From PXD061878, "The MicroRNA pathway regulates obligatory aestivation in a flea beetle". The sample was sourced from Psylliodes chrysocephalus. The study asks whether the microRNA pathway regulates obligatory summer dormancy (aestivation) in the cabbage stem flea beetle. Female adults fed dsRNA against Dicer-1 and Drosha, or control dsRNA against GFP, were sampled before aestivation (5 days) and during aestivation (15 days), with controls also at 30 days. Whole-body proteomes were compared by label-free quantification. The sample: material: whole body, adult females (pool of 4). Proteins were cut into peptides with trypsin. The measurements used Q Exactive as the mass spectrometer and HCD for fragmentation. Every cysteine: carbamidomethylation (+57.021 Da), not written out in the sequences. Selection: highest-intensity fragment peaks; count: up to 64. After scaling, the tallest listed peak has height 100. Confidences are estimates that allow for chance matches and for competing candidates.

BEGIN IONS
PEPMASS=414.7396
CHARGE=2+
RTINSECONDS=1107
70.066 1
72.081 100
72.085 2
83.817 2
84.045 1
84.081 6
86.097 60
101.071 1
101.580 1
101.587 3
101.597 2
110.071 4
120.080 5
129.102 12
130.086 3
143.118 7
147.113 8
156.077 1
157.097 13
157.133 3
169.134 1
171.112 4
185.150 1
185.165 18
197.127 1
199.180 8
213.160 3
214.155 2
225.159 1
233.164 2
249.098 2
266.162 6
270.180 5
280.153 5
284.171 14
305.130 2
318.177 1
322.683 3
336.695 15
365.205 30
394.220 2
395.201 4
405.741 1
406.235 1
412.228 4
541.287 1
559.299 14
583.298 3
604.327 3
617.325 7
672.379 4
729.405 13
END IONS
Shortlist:
  VGLFQHK | 0.99
PTMs: none
Mass error: -0.9 ppm
Observed mass: 827.465 Da
Residues whose order the peaks leave open: none
Fragment matches:
72.081: imm V
84.045: imm Q-NH3
84.081: imm K-NH3
86.097: imm L/I
101.071: imm Q
110.071: imm H
120.080: imm F
129.102: a2
130.086: y1-NH3
143.118: internal-GL-CO
147.113: y1
157.097: b2
171.112: internal-GL
266.162: y2-H2O
270.180: b3
280.153: y4^2
284.171: y2
336.695: y5^2
365.205: y6^2
394.220: y3-H2O
395.201: y3-NH3
412.228: y3
541.287: y4-H2O
559.299: y4
672.379: y5
729.405: y6